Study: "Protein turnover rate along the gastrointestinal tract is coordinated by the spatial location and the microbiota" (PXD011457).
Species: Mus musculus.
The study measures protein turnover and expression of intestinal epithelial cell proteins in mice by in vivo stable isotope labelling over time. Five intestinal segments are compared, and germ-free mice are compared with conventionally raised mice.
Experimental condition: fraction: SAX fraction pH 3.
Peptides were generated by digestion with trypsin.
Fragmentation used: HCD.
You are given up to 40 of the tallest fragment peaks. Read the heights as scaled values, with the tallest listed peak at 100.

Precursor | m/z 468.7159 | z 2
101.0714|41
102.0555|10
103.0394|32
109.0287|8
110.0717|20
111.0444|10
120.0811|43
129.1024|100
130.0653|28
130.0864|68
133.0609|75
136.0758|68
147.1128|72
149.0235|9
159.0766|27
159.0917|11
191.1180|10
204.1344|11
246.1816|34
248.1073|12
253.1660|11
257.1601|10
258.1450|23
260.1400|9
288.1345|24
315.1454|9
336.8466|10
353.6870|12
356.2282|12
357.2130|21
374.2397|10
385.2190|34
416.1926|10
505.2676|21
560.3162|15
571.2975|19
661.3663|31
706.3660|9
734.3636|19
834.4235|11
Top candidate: DC[Carbamidomethyl]TWQVK (99%)
Elemental formula: C40H61N11O13S
Theoretical neutral mass: 935.4171 Da
Mass error: +0.2 ppm
Share of listed intensity explained: 42%
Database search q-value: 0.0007
From protein: Phospholipid-transporting ATPase IC (Atp8b1, Q148W0)
Order not shown by the fragments: D1-C2
Peak identities: 101.0714 = imm(Q), 129.1024 = y1-H2O, 130.0864 = y1-NH3, 147.1128 = y1, 159.0917 = imm(W), 246.1816 = y2, 356.2282 = y3-H2O, 357.2130 = y3-NH3, 374.2397 = y3, 416.1926 = internal TWQ, 560.3162 = y4, 661.3663 = y5